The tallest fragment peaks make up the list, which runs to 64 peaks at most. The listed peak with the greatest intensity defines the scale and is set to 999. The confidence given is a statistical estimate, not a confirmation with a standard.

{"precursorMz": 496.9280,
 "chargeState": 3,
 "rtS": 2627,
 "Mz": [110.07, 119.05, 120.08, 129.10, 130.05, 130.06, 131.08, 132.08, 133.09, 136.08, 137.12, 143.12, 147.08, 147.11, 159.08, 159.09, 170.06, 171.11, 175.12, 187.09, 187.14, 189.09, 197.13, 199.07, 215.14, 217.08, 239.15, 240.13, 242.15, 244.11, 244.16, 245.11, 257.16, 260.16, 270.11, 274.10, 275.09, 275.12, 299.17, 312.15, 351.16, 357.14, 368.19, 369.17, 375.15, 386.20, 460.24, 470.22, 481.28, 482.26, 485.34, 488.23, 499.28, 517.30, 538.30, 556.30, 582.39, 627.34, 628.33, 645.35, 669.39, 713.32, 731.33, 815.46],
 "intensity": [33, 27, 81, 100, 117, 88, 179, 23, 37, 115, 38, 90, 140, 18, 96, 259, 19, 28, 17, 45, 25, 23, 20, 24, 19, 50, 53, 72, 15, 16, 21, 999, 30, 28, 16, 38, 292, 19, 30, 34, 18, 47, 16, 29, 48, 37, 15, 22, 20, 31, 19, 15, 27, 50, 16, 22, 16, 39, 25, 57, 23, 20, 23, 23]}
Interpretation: SADTLWGIQKELQ
Chance of being right: 99%
Formula: C66H105N17O22
Calculated monoisotopic mass: 1487.7620 Da
Precursor error: +0.1 ppm
Intensity explained: 34%
Bond coverage: 10 of 12
Source protein: L-lactate dehydrogenase A chain (LDHA, P00338)
Protein positions: 319-331
Order not shown by the fragments: S1-A2, K10-E11
Annotation: 159.09 imm. W; 131.08 a2; 147.08 y1; 130.05 y1-NH3; 159.08 b2; 645.35 y5; 517.30 y4; 375.15 b4; 357.14 b4-H2O; 627.34 y5-H2O; 274.10 b3; 386.20 int QKE; 299.17 int GIQ; 260.16 y2; 499.28 y4-H2O; 628.33 y5-NH3; 731.33 b7; 815.46 y7; 470.22 b5-H2O; 713.32 b7-H2O; 368.19 int QKE-H2O; 242.15 y2-H2O; 460.24 a5; 488.23 b5

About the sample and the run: Sample origin: Homo sapiens. Sample conditions: strain: MDA-MB-231; material: conditioned medium (secretome); method: SILAC, Q Exactive. The method of fragmentation was HCD.